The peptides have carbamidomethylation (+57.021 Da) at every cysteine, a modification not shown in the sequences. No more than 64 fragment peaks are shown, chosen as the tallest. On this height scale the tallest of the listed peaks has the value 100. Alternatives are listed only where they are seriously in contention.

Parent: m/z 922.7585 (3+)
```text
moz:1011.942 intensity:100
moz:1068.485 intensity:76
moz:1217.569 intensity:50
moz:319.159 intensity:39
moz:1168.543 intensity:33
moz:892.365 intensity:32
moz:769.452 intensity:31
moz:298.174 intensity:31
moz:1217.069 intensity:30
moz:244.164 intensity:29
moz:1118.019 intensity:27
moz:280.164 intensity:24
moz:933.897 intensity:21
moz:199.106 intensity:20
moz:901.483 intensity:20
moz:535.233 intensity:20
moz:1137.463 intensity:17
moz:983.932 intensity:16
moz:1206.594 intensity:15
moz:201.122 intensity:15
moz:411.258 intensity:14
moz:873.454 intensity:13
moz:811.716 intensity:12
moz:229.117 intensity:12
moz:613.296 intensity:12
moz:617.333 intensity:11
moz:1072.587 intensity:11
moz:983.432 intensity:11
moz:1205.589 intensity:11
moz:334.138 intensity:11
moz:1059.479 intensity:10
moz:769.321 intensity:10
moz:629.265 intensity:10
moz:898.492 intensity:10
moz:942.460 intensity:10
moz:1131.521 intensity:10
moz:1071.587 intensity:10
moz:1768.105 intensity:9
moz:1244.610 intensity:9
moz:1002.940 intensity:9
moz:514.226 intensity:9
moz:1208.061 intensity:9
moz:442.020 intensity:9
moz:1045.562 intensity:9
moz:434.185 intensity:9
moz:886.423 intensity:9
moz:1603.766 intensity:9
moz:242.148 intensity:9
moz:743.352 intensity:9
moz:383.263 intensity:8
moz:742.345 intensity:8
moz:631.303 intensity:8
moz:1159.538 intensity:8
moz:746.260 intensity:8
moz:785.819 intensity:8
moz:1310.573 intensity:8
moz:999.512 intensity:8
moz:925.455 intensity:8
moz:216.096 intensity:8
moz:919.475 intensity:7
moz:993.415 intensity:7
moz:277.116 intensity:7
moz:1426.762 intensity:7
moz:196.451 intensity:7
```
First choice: ADFPTVIGVTLDREDGSTPMETDGDK, 90%
Modified residues: none; Source protein: Actin-like protein 6A (ACTL6A, A0A671YZZ8); Species: Sparus aurata; Neutral mass: 2765.254 Da
Fragment matches: {"319.159": "y3", "434.185": "y4", "535.233": "y5", "892.365": "y8", "993.415": "y9", "1137.463": "y11", "769.321": "y14^2", "933.897": "y17^2", "983.432": "y18^2", "1011.942": "y19^2", "1068.485": "y20^2", "1118.019": "y21^2", "1168.543": "y22^2", "1217.069": "y23^2", "811.716": "y23^3", "334.138": "b3", "631.303": "b6", "1310.573": "b25^2", "1002.940": "y19-H2O^2", "1059.479": "y20-H2O^2", "1159.538": "y22-H2O^2", "1208.061": "y23-H2O^2", "514.226": "b5-H2O", "613.296": "b6-H2O", "199.106": "internal PT", "201.122": "internal TV", "229.117": "internal LD", "280.164": "internal PTV-H2O", "298.174": "internal PTV", "411.258": "internal PTVI", "983.932": "y18^2+i", "1217.569": "y23^2+i"}

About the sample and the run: The biological material was derived from Sparus aurata. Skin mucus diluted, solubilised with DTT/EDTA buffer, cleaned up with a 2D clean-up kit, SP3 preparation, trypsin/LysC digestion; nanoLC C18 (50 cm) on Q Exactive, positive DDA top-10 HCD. Sample details: material: skin mucus; treatment: hypoxia. The digestion used trypsin. MS/MS acquired on Q Exactive.